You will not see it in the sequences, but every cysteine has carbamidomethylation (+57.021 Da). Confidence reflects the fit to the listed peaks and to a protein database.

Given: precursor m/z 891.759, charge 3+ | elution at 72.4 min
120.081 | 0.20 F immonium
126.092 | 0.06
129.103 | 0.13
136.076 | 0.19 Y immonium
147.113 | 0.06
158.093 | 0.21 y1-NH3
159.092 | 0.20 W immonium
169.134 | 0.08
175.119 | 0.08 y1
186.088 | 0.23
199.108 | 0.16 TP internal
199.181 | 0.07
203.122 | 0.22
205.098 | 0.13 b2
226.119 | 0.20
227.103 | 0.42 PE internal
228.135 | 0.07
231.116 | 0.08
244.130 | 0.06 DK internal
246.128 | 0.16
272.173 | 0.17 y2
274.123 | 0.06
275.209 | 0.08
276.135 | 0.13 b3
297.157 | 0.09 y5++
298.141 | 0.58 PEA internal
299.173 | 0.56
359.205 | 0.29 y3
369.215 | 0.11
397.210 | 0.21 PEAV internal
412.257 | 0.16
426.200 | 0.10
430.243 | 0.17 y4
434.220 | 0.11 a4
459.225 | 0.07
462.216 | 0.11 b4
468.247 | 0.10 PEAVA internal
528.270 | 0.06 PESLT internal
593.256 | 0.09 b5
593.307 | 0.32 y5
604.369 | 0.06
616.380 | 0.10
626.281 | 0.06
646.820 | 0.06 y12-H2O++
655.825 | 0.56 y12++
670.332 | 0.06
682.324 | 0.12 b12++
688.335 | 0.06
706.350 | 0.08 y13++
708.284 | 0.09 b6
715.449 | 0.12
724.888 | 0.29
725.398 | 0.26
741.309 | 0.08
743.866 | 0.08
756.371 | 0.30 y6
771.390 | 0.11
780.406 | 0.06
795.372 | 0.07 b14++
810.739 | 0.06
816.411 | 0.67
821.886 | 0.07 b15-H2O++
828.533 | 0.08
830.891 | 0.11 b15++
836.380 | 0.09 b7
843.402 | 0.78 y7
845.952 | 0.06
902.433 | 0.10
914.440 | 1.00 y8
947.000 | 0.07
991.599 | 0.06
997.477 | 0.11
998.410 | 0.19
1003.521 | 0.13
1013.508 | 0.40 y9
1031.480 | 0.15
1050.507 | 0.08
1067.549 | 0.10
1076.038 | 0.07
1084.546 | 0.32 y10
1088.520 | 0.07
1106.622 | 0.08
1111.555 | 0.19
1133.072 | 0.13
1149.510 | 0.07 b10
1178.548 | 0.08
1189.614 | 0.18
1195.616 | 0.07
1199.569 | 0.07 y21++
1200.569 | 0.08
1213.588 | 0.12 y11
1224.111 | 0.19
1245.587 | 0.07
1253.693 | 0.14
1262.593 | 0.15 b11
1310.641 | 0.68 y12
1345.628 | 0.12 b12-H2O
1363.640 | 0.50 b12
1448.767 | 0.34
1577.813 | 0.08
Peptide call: FGAWMDKPESLTPEAVASYYASPR [firm, 99%]
Elemental formula: C122H177N29O37S | Calculated monoisotopic mass: 2672.2581 Da | Bond coverage: 20 of 23 | Neutral mass: 2672.255 Da | Termini: one end was not made by the enzyme | Order not fixed by the main ion series: F1-G2, P8-S10

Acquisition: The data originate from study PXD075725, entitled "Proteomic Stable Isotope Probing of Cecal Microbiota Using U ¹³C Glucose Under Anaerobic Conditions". The sample: organism: mouse cecal microbiota; treatment: 100% U-13C glucose labelling; medium: deoxygenated M9 medium with 0.3 g/L sodium thioglycolate; setting: anaerobic incubation. Digested with trypsin. Instrument: Orbitrap Fusion Lumos (fragmentation by HCD).